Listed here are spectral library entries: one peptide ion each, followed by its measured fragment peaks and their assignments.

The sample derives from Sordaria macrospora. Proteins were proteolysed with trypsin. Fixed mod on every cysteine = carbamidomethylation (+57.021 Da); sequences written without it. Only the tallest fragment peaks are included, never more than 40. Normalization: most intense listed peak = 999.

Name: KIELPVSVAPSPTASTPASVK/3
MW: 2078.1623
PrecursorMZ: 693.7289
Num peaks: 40
157.097 84 internal PS-CO
169.097 91 internal AP
171.113 62 internal VA
173.092 114 internal TA
173.128 85
185.092 113 internal PS
199.107 66 internal PT
244.130 120
311.208 65
339.203 63
454.270 83
484.314 129 b_4
501.302 290 y_5
561.305 102
602.349 64 y_6
608.844 83
680.320 74
681.337 88
689.383 195 y_7
749.456 410 b_7-H2O
760.418 276 y_8
767.468 343 b_7
848.521 99 b_8-H2O
861.469 249 y_9
863.464 133
866.534 281 b_8
871.448 96
882.403 85
934.501 170
937.575 314 b_9
958.518 999 y_10
996.478 88
1045.558 154 y_11
1048.594 118
1055.530 102
1121.644 94 b_11
1124.587 78 y_12-H2O
1125.604 83
1142.603 646 y_12
1214.611 58
Assignment confidence: near certain

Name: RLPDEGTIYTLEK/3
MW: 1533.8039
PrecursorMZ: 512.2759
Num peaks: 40
129.102 199 y_1-H2O
130.086 128 y_1-NH3
136.076 276 Y immonium
147.113 202 y_1
155.081 65
169.133 58
187.144 161 internal TI-CO
215.139 72 internal TI
226.155 61
240.133 62
242.197 64 a_2
247.107 65 internal YT-H2O
249.158 60
258.144 187 y_2-H2O
265.117 68 internal YT
270.192 221 b_2
276.155 223 y_2
337.186 62
344.180 49 internal TLE
360.192 183 internal TIY-H2O
378.201 53 internal TIY
389.239 196 y_3
418.734 206
482.272 833 b_4
490.287 430 y_4
507.241 68 internal YTLE
583.323 89 a_5
611.315 329 b_5
635.335 127 y_5-H2O
653.350 999 y_5
668.335 418 b_6
725.364 118
741.384 110 a_7
751.374 357 b_7-H2O
766.433 258 y_6
769.383 386 b_7
854.462 64
864.452 92 b_8-H2O
882.462 61 b_8
906.484 58 y_8-H2O
Assignment confidence: near certain

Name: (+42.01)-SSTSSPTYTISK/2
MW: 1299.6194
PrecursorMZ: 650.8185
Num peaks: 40
102.055 97 a_1
129.102 133 y_1-H2O
130.050 91 b_1
136.075 77 Y immonium
143.082 187
147.113 119 y_1
161.092 107
171.076 145
181.061 80
189.086 81 a_2
199.071 195 b_2-H2O
212.103 73
232.074 110
234.145 260 y_2
240.097 77
254.113 162 internal SSP-H2O
258.108 83
270.108 111
272.124 79 internal SSP
282.108 237
300.118 394 b_3-H2O
318.129 91 b_3
347.228 112 y_3
369.138 259
387.150 250 b_4-H2O
405.224 123 y_7^2+
439.734 105 y_8-H2O^2+
445.207 142
448.275 165 y_4
463.216 102 internal PTYT
532.238 90
558.292 122
611.337 162 y_5
712.388 106 y_6
809.439 999 y_7
828.439 131
896.472 526 y_8
930.448 76
940.473 239
983.505 493 y_9
Assignment confidence: near certain